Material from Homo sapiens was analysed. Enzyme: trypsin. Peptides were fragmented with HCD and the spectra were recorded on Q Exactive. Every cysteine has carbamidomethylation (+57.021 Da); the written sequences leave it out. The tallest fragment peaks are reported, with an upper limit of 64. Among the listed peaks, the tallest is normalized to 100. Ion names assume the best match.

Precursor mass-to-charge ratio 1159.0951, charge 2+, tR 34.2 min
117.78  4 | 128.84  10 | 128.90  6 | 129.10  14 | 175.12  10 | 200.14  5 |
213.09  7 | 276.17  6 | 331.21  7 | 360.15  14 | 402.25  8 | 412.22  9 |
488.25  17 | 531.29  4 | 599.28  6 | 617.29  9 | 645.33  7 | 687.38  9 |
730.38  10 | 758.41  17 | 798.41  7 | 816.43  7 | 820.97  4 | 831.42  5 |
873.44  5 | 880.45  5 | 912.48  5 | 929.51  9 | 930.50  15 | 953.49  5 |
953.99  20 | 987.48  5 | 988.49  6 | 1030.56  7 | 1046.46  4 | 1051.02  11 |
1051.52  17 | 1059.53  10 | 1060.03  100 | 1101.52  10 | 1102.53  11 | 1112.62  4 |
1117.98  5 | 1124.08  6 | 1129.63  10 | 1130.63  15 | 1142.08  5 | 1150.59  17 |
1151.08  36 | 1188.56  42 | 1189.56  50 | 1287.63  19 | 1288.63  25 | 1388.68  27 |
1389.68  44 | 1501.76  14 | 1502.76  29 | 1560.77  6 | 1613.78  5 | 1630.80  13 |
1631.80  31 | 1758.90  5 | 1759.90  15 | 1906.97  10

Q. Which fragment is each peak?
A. 175.12 [y1], 331.21 [y3], 402.25 [y4], 531.29 [y5], 645.33 [y6], 758.41 [y7], 873.44 [y8], 987.48 [y9], 1101.52 [y10], 1188.56 [y11], 1287.63 [y12], 1388.68 [y13], 1501.76 [y14], 1630.80 [y15], 1758.90 [y16], 953.49 [y17^2], 1059.53 [y19^2], 200.14 [b2], 412.22 [b4], 687.38 [b6], 816.43 [b7], 929.51 [b8], 1030.56 [b9], 1129.63 [b10], 1613.78 [y15-NH3], 1051.02 [y19-NH3^2], 798.41 [b7-H2O], 912.48 [b8-NH3], 1150.59 [parent-NH3^2], 360.15 [int. PDF], 488.25 [int. KPDF], 617.29 [int. PDFKE], 730.38 [int. PDFKEL], 988.49 [y9 M+1], 1051.52 [y19-NH3^2 M+1], 1102.53 [y10 M+1], 1151.08 [parent-NH3^2 M+1], 1189.56 [y11 M+1], 1288.63 [y12 M+1], 1389.68 [y13 M+1]

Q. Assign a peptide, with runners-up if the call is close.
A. {"AKPDFKELTVSNNDINEAGVR": "99%"}

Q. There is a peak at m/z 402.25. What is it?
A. m/z 402.25 represents y4, namely the last 4 residues (AGVR), charge 1+.